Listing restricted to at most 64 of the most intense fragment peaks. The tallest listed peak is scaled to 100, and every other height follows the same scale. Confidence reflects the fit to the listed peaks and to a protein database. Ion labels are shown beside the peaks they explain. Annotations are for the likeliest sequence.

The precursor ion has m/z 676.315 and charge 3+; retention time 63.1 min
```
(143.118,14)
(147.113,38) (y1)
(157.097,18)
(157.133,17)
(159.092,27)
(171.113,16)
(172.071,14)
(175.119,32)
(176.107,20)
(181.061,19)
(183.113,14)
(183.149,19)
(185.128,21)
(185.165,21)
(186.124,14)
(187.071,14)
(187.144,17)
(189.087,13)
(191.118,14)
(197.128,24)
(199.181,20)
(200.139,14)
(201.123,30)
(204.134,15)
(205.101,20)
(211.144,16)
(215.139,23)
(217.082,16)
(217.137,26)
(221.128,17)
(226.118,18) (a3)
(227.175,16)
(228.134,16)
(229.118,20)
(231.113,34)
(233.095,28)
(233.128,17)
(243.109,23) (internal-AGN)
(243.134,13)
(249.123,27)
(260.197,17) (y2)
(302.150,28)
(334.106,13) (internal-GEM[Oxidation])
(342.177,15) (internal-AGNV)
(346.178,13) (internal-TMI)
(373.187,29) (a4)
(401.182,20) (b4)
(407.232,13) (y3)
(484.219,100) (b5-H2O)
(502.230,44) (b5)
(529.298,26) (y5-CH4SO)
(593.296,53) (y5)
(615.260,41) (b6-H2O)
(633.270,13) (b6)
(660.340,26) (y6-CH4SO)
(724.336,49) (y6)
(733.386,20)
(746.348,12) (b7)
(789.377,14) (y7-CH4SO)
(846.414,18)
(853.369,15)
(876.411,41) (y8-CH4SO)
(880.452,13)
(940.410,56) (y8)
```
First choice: [Gln->pyro-Glu]-QAAFTMIAGNVSEMGEM[Oxidation]IK (99%)
Mods: cyclisation to pyroglutamate on the N-terminus and oxidation on M17 | Chemical formula: C86H139N21O29S3 | Calculated mass: 2025.9210 Da | Matched intensity: 45% | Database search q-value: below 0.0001 | Source protein: Cytochrome c (VSAL_II0462, B6ER86) | Protein positions: 39-57 | Measured neutral mass: 2025.923 Da | Order taken from the database: Q1-F4, A8-V11, S12-E13, G15-E16

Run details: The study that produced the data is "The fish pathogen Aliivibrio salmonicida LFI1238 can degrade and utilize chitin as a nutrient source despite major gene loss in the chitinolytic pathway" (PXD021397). Material from Aliivibrio salmonicida LFI1238 was analysed. The sample: strain: LFI1238; medium: minimal medium with 1% beta-chitin as sole carbon source; time: mid-exponential phase. Digestion protease: trypsin. Fragmentation: HCD; instrument: Q Exactive.